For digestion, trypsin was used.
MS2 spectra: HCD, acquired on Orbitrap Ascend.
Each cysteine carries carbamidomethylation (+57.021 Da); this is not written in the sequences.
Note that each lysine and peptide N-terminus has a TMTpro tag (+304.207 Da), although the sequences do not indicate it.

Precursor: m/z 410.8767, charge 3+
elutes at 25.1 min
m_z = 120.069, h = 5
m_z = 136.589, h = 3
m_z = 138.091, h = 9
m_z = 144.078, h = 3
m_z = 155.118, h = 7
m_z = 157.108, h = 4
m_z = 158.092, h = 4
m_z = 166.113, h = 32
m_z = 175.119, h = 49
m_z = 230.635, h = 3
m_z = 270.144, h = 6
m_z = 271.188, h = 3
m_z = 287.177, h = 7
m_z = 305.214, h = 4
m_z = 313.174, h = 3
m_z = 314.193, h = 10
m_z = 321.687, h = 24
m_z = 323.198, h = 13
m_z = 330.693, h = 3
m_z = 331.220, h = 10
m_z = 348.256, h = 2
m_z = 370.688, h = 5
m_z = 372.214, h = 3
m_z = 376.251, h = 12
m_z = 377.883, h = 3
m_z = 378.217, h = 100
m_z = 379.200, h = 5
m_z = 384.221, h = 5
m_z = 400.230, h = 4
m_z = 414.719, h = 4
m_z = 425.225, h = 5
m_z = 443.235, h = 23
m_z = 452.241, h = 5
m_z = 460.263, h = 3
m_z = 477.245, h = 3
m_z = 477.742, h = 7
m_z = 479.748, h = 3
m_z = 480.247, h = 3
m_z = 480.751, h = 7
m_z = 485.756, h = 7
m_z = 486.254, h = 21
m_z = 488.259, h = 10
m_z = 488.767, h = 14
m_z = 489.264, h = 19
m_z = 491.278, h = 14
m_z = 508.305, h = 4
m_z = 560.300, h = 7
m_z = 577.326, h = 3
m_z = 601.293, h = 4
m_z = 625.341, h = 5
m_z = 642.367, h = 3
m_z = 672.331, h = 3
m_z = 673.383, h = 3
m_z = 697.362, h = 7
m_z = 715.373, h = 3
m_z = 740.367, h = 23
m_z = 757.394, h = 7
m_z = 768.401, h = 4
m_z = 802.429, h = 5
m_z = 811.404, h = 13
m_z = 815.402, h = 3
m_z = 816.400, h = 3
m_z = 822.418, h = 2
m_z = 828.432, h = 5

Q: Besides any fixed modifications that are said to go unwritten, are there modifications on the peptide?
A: Yes. The peptide carries the following: phosphorylation on S3.

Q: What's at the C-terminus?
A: Arginine, R.

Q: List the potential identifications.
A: ADS(ph)IERR [0.99]

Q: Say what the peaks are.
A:
157.108	y1-H2O
158.092	y1-NH3
166.113	y2²⁺
175.119	y1
230.635	y3²⁺
287.177	y4²⁺
305.214	intact tag
314.193	y2-NH3
321.687	y5-H3PO4²⁺
331.220	y2
348.256	a1
376.251	b1
378.217	precursor-H3PO4³⁺
379.200	y6-H3PO4²⁺
443.235	y3-NH3
460.263	y3
491.278	b2
560.300	b3-H3PO4
642.367	y5-H3PO4
673.383	b4-H3PO4
757.394	y6-H3PO4
802.429	b5-H3PO4

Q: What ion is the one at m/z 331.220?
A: The ion y2 accounts for m/z 331.220: the last 2 residues (RR), charge 1+.

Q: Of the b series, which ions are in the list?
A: b1 and b2.